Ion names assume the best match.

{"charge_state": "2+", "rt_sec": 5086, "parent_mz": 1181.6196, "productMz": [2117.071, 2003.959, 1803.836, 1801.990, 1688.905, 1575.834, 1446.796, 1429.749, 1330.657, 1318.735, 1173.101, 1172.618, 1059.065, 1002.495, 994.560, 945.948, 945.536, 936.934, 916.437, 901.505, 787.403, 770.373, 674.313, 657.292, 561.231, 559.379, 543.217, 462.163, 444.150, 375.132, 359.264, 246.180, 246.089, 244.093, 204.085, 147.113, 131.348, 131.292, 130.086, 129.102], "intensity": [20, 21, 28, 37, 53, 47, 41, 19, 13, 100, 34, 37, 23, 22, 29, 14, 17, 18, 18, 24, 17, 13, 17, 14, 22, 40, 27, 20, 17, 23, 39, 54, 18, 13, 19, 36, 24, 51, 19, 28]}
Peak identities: 147.113 -> y1, 246.180 -> y2, 359.264 -> y3, 559.379 -> y5, 945.536 -> y8, 1318.735 -> y11, 1446.796 -> y12, 1575.834 -> y13, 1688.905 -> y14, 1801.990 -> y15, 901.505 -> y15^2+, 994.560 -> y17^2+, 1059.065 -> y18^2+, 246.089 -> b2, 375.132 -> b3, 462.163 -> b4, 561.231 -> b5, 674.313 -> b6, 787.403 -> b7, 916.437 -> b8, 1803.836 -> b15, 945.948 -> b16^2+, 2003.959 -> b17, 1002.495 -> b17^2+, 2117.071 -> b18, 129.102 -> y1-H2O, 130.086 -> y1-NH3, 1429.749 -> y12-NH3, 444.150 -> b4-H2O, 543.217 -> b5-H2O, 657.292 -> b6-NH3, 770.373 -> b7-NH3, 936.934 -> b16-H2O^2+, 1172.618 -> precursor-H2O^2+, 1173.101 -> precursor-NH3^2+, 244.093 -> internal NE
What it could be:
- MNESVLLEQPYIRDDSILVK (almost certain)
Formula: C104H172N26O34S
Monoisotopic mass: 2361.2250 Da
Precursor error: -0.1 ppm
Backbone bonds with an ion: 14 of 19
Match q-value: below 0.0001
Protein match: Elongation factor Ts, mitochondrial (EFTS, A0A176WAV9)
Residues: 1137-1156
Neutral mass: 2361.225 Da
Order not shown by the fragments: M1-N2, P10-I12, R13-D15

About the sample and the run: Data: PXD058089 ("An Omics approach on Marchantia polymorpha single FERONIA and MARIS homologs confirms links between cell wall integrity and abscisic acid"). The sample originates from Marchantia polymorpha. Experimental condition: run type: fraction series; material: thallus with rhizoids; pooled conditions: Tak-1, Tak-2, Mpfer-1, Mpmri-1; extract: strong cation exchange fractionation; fraction: SCX fraction 8. The enzyme used for digestion was trypsin. Peptides were fragmented with HCD and the spectra were recorded on Q Exactive Plus.